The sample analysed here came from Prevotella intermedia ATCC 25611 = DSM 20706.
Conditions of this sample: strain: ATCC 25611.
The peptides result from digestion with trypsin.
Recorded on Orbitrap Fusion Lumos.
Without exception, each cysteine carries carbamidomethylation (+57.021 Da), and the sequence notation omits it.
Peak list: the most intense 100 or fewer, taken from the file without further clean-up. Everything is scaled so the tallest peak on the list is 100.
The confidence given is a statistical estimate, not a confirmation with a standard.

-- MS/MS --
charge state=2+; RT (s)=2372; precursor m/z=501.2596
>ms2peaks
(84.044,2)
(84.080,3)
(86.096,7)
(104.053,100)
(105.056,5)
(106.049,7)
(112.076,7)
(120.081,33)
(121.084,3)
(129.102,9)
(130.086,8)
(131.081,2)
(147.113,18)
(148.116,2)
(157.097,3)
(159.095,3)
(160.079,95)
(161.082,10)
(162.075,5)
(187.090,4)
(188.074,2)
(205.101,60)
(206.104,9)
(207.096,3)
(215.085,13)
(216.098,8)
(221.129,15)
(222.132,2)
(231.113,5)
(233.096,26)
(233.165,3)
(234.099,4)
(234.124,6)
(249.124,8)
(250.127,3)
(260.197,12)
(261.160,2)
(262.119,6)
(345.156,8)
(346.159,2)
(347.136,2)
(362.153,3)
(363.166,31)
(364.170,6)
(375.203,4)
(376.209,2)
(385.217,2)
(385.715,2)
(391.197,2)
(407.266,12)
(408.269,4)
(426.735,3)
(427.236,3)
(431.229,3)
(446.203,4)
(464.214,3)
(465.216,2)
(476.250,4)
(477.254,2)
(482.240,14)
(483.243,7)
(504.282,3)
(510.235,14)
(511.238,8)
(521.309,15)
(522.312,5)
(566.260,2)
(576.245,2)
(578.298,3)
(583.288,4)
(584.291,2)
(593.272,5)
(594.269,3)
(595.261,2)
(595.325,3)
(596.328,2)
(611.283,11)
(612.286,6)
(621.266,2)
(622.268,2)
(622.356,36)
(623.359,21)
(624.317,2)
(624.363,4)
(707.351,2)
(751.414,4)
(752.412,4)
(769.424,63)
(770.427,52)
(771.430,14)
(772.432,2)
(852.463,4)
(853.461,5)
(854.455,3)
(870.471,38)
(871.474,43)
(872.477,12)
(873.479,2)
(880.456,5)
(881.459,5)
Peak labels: {"147.113": "y1 +K", "260.197": "y2 +I", "407.266": "y3 +F", "521.309": "y4 +N", "261.160": "y4(2+)", "622.356": "y5 +T", "769.424": "y6 +F", "385.217": "y6(2+)", "870.471": "y7 +T", "233.096": "b2 +MT", "595.261": "b5 +FTN", "129.102": "y1-H2O", "130.086": "y1-NH3", "504.282": "y4-NH3", "751.414": "y6-H2O", "852.463": "y7-H2O", "426.735": "y7-H2O(2+)", "215.085": "b2-H2O", "362.153": "b3-H2O", "205.101": "a2", "216.098": "TN internal", "221.129": "TF-CO internal", "231.113": "TF-H2O internal", "234.124": "NF-CO internal", "249.124": "TF internal", "262.119": "NF internal", "345.156": "FTN-H2O internal", "363.166": "FTN internal", "375.203": "NFI internal", "464.214": "TFTN internal", "476.250": "TNFI internal", "510.235": "FTNF internal", "84.080": "Imm-K-NH3", "86.096": "Imm-L/I", "104.053": "Imm-M", "120.081": "Imm-F", "105.056": "Imm-M 13C", "121.084": "Imm-F 13C", "148.116": "y1 13C", "206.104": "a2 13C", "222.132": "TF-CO internal 13C", "234.099": "b2 13C", "250.127": "TF internal 13C", "346.159": "FTN-H2O internal 13C", "364.170": "FTN internal 13C", "376.209": "NFI internal 13C", "385.715": "y6(2+) 13C", "408.269": "y3 13C", "427.236": "y7-H2O(2+) 13C", "477.254": "TNFI internal 13C", "511.238": "FTNF internal 13C", "522.312": "y4 13C", "623.359": "y5 13C", "624.363": "y5 13C2", "752.412": "y6-H2O 13C", "770.427": "y6 13C", "771.430": "y6 13C2", "772.432": "y6 13C3"}
Peptide call: MTFTNFIK, probability 99%
Theoretical neutral mass: 1000.5052 Da; Precursor mass error: -0.5 ppm; Explained intensity: 71%; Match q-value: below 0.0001; Measured neutral mass: 1000.505 Da; Residues whose order the peaks leave open: none